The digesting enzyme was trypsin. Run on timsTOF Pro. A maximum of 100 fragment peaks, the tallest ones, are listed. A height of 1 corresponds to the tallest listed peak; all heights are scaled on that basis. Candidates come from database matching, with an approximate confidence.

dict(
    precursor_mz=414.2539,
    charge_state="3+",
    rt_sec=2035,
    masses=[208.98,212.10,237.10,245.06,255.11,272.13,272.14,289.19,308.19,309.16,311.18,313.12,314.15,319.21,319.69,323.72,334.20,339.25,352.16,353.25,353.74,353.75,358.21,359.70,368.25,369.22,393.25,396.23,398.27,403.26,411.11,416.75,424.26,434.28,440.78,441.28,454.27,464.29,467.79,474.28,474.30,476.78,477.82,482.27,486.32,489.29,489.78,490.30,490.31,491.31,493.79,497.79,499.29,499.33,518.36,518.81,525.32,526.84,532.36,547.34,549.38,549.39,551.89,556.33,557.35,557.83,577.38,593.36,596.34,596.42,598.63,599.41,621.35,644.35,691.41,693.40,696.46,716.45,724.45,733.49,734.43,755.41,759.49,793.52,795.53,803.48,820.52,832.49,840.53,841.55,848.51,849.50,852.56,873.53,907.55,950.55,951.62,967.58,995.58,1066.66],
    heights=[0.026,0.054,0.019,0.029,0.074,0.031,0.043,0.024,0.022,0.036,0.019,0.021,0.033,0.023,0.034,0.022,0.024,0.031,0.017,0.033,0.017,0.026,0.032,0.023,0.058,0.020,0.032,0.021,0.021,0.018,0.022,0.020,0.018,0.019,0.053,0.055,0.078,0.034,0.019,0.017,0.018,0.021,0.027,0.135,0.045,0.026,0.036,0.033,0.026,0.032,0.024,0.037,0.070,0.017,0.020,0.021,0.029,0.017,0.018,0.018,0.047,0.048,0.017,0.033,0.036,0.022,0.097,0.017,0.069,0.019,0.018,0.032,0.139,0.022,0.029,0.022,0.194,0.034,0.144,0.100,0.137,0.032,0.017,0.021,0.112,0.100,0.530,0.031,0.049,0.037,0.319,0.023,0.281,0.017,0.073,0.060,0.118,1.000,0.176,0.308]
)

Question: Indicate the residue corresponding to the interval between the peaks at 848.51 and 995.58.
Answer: It works out to 147.07, which fits phenylalanine (F) (residue mass 147.07).

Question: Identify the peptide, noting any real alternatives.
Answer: DRPIRPLFVK
Assignment confidence: 90%
Next best: none in contention

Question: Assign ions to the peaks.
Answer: 967.58 (a8), 820.52 (a7), 848.51 (b7), 995.58 (b8), 621.35 (b5-NH3), 482.27 (b4), 454.27 (a4), 255.11 (b2-NH3), 272.14 (b2), 489.78 (b8-NH3(2+)), 319.69 (b5(2+)), 393.25 (y3), 489.29 (b8-H2O(2+)), 359.70 (b6-NH3(2+)), 311.18 (b5-NH3(2+)), 352.16 (b3-NH3), 759.49 (y6)

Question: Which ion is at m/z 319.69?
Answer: mz=319.69; ion=b5(2+); description=the first 5 residues (DRPIR), charge 2+

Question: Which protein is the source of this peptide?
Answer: Polyribonucleotide nucleotidyltransferase (pnp, B8GWZ0), residues 96 to 105.